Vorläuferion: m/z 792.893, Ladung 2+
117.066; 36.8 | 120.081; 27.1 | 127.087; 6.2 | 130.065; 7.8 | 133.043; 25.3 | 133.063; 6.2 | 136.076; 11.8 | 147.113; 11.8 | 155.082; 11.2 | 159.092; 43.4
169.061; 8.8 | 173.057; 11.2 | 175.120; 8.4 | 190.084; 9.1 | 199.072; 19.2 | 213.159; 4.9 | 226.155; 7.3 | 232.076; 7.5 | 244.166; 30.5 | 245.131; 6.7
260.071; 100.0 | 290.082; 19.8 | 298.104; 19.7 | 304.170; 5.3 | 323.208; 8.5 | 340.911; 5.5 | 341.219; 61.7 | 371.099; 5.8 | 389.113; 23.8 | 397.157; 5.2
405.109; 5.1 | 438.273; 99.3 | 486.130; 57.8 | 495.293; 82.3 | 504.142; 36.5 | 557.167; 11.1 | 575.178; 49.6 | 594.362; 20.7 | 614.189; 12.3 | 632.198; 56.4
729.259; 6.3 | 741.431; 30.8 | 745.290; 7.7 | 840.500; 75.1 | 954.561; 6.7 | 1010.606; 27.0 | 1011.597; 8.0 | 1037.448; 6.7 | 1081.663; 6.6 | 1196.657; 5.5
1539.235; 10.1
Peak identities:
- y1+, 147.113
- y2+, 244.166
- y3+, 341.219
- y4+, 438.273
- y5+, 495.293
- y6+, 594.362
- y7+, 741.431
- y8+, 840.500
- y10+, 1010.606
- b2+, 260.071
- b3+, 389.113
- b4+, 504.142
- b5+, 575.178
- b6+, 632.198
- b7+, 745.290
- y2-H2O+, 226.155
- y3-H2O+, 323.208
- b3-H2O+, 371.099
- b4-H2O+, 486.130
- b5-H2O+, 557.167
- b6-H2O+, 614.189
- a2+, 232.076
- int(GP-CO), 127.087
- int(GP), 155.082
- int(IV), 213.159
- int(C(cam)E), 290.082
- int(C(cam)ED), 405.109
- imm(F), 120.081
- imm(C(cam)), 133.043
Candidates:
#1 (fo)-AC(cam)EDAGIVFVGPPPK: 90%
Modified residues: formylation on the N-terminus and carbamidomethylation on C2 | Chemical formula: C71H109N17O22S | Theoretical neutral mass: 1583.7654 Da | Intensity explained: 78% | Backbone bonds with an ion: 13 of 14 | Protein's organism: Sordaria macrospora | Neutral mass: 1583.771 Da

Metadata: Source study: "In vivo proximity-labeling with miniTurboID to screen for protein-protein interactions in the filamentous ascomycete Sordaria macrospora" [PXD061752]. This sample is of Sordaria macrospora origin. Proximity labeling (BioID) with a smaller miniTurboID biotin ligase was tested in the filamentous fungus Sordaria macrospora, using the STRIPAK interactor SCI1 as bait. Strains expressing SCI1-TurboID, SCI1-miniTurboID (complementing a sci1 deletion) or free TurboID (control) were grown in three biological replicates, and biotinylated proteins were enriched and identified by label-free LC-MS. Experimental condition: material: mycelium, biotin affinity-enriched proteins; medium: Biomalt maize medium. The peptides result from digestion with trypsin. The peptides were measured on Q Exactive HF. These are deconvoluted peaks, so an ion of higher charge, the precursor included, can appear at its 1+ m/z.